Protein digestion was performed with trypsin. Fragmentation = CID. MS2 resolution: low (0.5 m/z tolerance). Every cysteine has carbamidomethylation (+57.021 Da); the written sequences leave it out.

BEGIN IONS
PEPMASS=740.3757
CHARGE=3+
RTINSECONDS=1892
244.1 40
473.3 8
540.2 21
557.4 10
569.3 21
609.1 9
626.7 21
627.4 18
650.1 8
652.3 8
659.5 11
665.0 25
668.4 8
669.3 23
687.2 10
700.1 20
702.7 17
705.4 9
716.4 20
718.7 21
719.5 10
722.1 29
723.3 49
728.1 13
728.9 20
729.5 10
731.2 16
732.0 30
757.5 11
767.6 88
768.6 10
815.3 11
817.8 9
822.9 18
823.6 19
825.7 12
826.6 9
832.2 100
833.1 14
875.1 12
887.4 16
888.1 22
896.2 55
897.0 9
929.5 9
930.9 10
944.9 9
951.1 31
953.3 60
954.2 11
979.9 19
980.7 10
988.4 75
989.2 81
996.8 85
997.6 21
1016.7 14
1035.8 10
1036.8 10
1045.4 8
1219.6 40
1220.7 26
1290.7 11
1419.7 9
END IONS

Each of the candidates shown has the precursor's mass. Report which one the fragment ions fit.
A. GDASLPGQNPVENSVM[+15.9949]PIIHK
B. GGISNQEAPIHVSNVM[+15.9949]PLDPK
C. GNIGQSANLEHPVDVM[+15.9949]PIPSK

B, sequence GGISNQEAPIHVSNVM[+15.9949]PLDPK. b and y ions matched: 5 for A, 21 for B and 8 for C.

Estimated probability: 99%
Peaks accounted for:
244.1	y2 +PK
569.3	y5 +PLD
716.4	y6 +M[+15.9949]
815.3	y7 +V
929.5	y8 +N
1016.7	y9 +S
626.7	y11++ +HV
732.0	y13++ +PI
767.6	y14++ +A
832.2	y15++ +E
896.2	y16++ +Q
953.3	y17++ +N
996.8	y18++ +S
665.0	y18+++
557.4	b6
757.5	b8 +EA
1290.7	b13
930.9	b18++
988.4	b19++ +D
540.2	b6-NH3
668.4	b7-H2O
669.3	b7-NH3
702.7	y19+++ or b14++